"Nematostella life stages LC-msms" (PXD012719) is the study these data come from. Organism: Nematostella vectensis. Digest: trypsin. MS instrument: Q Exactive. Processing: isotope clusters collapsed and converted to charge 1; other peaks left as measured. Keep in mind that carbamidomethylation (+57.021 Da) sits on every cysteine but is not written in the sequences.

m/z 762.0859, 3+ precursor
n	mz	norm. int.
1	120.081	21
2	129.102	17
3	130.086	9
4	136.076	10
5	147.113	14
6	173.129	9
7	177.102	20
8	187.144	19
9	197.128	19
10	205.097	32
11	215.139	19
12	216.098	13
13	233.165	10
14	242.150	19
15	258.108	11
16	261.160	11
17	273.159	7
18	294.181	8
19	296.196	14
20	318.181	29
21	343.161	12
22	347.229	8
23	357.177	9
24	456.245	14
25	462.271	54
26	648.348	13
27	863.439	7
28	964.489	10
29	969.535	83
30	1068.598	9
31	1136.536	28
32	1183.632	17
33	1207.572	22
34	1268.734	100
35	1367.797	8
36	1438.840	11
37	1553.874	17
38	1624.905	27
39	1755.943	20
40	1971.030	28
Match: LTVSQMADAVPVERPFPVSLK [0.99]
Formula: C103H170N26O30S; Matched intensity: 48%; Backbone bonds with an ion: 10 of 20; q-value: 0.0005; Protein's organism: Nematostella vectensis; Order not fixed by the main ion series: L1-T2, S4-Q5, P11-V18, S19-L20
Assignments:
mz,ion
147.113,y1
347.229,y3
1268.734,y11
1367.797,y12
1438.840,y13
1553.874,y14
1624.905,y15
1755.943,y16
1971.030,y18
215.139,b2
129.102,y1-H2O
130.086,y1-NH3
197.128,b2-H2O
296.196,b3-H2O
187.144,a2
216.098,int SQ
258.108,int ADA
357.177,int ADAV
120.081,F immonium